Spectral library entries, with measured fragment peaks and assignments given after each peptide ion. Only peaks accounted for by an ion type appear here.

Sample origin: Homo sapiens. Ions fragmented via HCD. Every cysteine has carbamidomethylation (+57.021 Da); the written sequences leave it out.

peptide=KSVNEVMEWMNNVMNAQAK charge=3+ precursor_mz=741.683
129.102  641 = y1-H2O
130.086  85 = y1-NH3
147.113  128 = y1
159.092  608 = imm W
218.151  163 = y2
229.093  96 = int(NN)
246.091  129 = int(MN)
261.090  103 = int(ME)
314.146  83 = int(NAQ)
317.128  94 = int(MNA)
328.198  85 = y3-H2O
329.182  128 = b6 2+
343.162  115 = int(VNE)
346.210  87 = y3
417.246  205 = y4
531.289  333 = y5
558.288  107 = b5
640.335  90 = b6-NH3
657.357  179 = b6
662.329  1000 = y6
761.397  234 = y7
788.395  132 = b7
875.440  130 = y8
917.440  343 = b8
972.460  166 = y9-NH3
989.483  228 = y9
1103.516  253 = b9
Posterior probability: 99%

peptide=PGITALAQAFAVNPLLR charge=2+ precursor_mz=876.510
120.081  663 = imm F
155.081  985 = b2
175.119  240 = y1
215.139  130 = int(IT)
240.173  159 = a3
268.164  595 = b3
286.175  143 = int(ITA)
369.214  194 = b4
422.238  339 = b5-H2O
440.250  332 = b5
498.340  203 = y4
612.380  166 = y5
782.483  211 = y7
929.545  593 = y8
1000.587  313 = y9
1128.647  875 = y10
1199.680  1000 = y11
1312.762  259 = y12
Posterior probability: 99%

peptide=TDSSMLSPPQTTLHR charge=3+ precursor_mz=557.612
157.098  105 = int(SP-CO)
175.119  105 = y1
185.092  62 = int(SP)
189.087  189 = a2
191.086  34 = int(SM-CO)
201.123  35 = int(LS)
217.082  360 = b2
219.080  44 = int(SM)
286.104  50 = b3-H2O
288.102  81 = int(SSM-H2O)
304.116  49 = b3
306.112  62 = int(SSM)
312.179  50 = y2
323.171  45 = int(PPQ)
332.163  53 = int(SML)
373.137  62 = b4-H2O
417.734  47 = y7-H2O 2+
425.262  50 = y3
426.739  183 = y7 2+
466.259  49 = y8-H2O 2+
475.265  1000 = y8 2+
518.781  161 = y9 2+
526.310  76 = y4
627.358  169 = y5
738.392  34 = y6-NH3
755.417  84 = y6
835.448  33 = y7-NH3
852.472  358 = y7
949.523  323 = y8
1036.556  156 = y9
1149.639  30 = y10
Posterior probability: 99%

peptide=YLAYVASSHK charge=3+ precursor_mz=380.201
110.072  80 = imm H
136.076  1000 = imm Y
249.159  287 = a2
266.161  50 = y2-H2O
277.154  151 = b2
284.171  71 = y2
334.175  48 = int(AYV)
348.191  193 = b3
396.206  49 = y7 2+
458.235  150 = y4
511.259  68 = b4
529.272  293 = y5
628.341  194 = y6
791.404  70 = y7
Posterior probability: 99%